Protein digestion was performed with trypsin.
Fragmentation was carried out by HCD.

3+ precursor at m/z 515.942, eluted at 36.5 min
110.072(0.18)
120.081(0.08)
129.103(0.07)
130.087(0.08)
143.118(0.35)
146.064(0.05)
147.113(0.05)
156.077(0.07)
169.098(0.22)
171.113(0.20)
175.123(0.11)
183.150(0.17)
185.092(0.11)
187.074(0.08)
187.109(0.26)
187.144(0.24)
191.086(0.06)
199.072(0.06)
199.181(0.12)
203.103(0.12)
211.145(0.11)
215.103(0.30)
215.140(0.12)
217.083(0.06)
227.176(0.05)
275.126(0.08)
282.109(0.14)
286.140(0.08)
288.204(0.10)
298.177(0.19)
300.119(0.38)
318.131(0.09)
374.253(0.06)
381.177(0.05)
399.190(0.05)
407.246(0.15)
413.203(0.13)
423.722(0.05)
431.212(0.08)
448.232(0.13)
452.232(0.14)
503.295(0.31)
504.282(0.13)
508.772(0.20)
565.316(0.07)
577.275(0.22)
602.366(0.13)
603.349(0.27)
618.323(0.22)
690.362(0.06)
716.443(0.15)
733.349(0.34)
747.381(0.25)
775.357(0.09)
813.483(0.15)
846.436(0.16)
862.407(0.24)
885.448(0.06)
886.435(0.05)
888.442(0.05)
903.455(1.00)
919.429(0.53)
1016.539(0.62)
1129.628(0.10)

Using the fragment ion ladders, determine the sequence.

The precursor ion at m/z 515.942 carries charge 3+, so its neutral mass is 1544.804 Da.

Starting from water plus a proton (19.018), the y series reads from the C-terminus:
y1 147.113: +128.095 = K
y3 374.253: +227.140 = a gap that could be A + R, or L/I + N, or Q + V
y4 503.295: +129.042 = E
y5 618.323: +115.028 = D
y6 733.349: +115.026 = D
y7 846.436: +113.087 = L/I
y8 903.455: +57.019 = G
y9 1016.539: +113.084 = L/I
y10 1129.628: +113.089 = L/I
How far from the last y ion to MH+? 416.18 = an unread stretch

b ladder from the N-terminus, baseline proton = 1.007:
b2 215.103: +214.096 = a gap that could be D + V
b ion 813.483: +598.380 = an unread stretch

The complement of y 1129.628 lies 202.09 from b 215.103: a gap that could be A + M, or C + V, or T + T

These singly charged ions give only part of the sequence: <214.096><202.09>LLGLDDE<227.140>K. Read L as L or I.

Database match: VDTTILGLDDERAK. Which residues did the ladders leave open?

The gap of 214.096 is VD, calculated 214.095.
The gap of 202.09 is TT, calculated 202.095.
The gap of 227.140 is RA, calculated 227.138.
Total: 1544.805 Da calculated, 1544.804 Da from the precursor.

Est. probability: 0.99
Fragment matches: y1-H2O = 129.103; y1-NH3 = 130.087; y1 = 147.113; internal TT-H2O = 185.092; a2 = 187.109; internal TI-CO = 187.144; internal DT-H2O = 199.072; internal IL-CO = 199.181; internal TT = 203.103; b2 = 215.103; internal TI = 215.140; internal DT = 217.083; internal IL = 227.176; internal DTT-H2O = 300.119; internal DTT = 318.131; y3 = 374.253; b4-H2O = 399.190; y7++ = 423.722; internal DTTI = 431.212; y8++ = 452.232; y4 = 503.295; y9++ = 508.772; y10++ = 565.316; y5 = 618.323; y6 = 733.349; b8 = 813.483; y7 = 846.436; y8-H2O = 885.448; y8-NH3 = 886.435; y8 = 903.455; y9 = 1016.539; y10 = 1129.628
Another precursor seems to contribute: LGDGLESWR, charge 2, m/z 516.76; its peaks: b2 = 171.113; b3 = 286.140; y3 = 448.232; y4 = 577.275; y5 = 690.362; y6 = 747.381; y7 = 862.407; y8 = 919.429